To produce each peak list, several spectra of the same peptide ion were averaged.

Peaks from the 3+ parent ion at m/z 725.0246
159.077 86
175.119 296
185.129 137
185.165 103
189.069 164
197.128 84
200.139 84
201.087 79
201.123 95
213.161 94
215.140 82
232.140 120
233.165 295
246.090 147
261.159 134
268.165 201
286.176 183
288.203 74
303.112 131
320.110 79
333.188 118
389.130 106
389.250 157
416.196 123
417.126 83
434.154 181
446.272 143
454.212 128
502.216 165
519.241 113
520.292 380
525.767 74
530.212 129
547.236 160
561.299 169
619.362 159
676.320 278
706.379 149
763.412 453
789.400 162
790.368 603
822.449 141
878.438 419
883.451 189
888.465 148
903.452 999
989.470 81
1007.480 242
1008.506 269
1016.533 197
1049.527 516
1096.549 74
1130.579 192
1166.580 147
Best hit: IFYRLEGESAEDGSVMTLR (confidence 0.99)
Mods: none | Monoisotopic mass: 2172.0521 Da | Intensity explained: 33% | Bonds covered: 11 of 18
Peaks accounted for: 175.119 -> y1, 233.165 -> a2, 261.159 -> b2, 288.203 -> y2, 389.130 -> int EDGS, 389.250 -> y3, 520.292 -> y4, 619.362 -> y5, 763.412 -> y7, 822.449 -> b6, 878.438 -> y8, 989.470 -> y9-18, 1007.480 -> y9, 1008.506 -> b8, 1166.580 -> b10

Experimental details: The sample derives from Escherichia coli. MS/MS fragmentation: HCD.